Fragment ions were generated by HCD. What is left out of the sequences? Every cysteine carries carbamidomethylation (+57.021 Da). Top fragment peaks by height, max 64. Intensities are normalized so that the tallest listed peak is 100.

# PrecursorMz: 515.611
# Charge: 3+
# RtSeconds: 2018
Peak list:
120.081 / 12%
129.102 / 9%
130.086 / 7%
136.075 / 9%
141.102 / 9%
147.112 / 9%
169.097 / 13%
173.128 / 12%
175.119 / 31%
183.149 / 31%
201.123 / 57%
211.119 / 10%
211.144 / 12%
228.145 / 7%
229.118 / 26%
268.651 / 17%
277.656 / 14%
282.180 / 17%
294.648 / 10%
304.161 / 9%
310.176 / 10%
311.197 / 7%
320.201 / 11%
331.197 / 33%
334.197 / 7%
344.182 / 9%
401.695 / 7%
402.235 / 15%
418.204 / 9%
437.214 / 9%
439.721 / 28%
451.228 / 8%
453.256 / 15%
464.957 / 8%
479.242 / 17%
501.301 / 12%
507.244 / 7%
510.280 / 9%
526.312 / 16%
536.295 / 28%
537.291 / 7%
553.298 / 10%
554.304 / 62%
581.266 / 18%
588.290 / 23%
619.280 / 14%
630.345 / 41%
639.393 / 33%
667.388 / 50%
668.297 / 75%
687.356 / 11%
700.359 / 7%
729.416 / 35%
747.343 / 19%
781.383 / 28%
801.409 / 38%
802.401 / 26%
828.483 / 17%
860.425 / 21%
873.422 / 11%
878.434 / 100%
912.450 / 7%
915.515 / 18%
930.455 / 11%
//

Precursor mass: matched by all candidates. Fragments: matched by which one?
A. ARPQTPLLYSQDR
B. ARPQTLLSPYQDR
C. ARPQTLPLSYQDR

Option: C; peptide: ARPQTLPLSYQDR. Count the b and y ions that match: 8 for A, 11 for B and 13 for C.

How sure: almost certain
Fragment ions: 175.119 = y(1), 418.204 = y(3), 581.266 = y(4), 668.297 = y(5), 781.383 = y(6), 878.434 = y(7), 439.721 = y(7)²⁺, 228.145 = b(2), 453.256 = b(4), 554.304 = b(5), 277.656 = b(5)²⁺, 667.388 = b(6), 334.197 = b(6)²⁺, 860.425 = y(7)-H2O, 211.119 = b(2)-NH3, 536.295 = b(5)-H2O, 268.651 = b(5)-H2O²⁺, 526.312 = a(5), 639.393 = a(6), 173.128 = int LS-CO, 183.149 = int LP-CO, 201.123 = int LS, 211.144 = int LP, 136.075 = imm. Y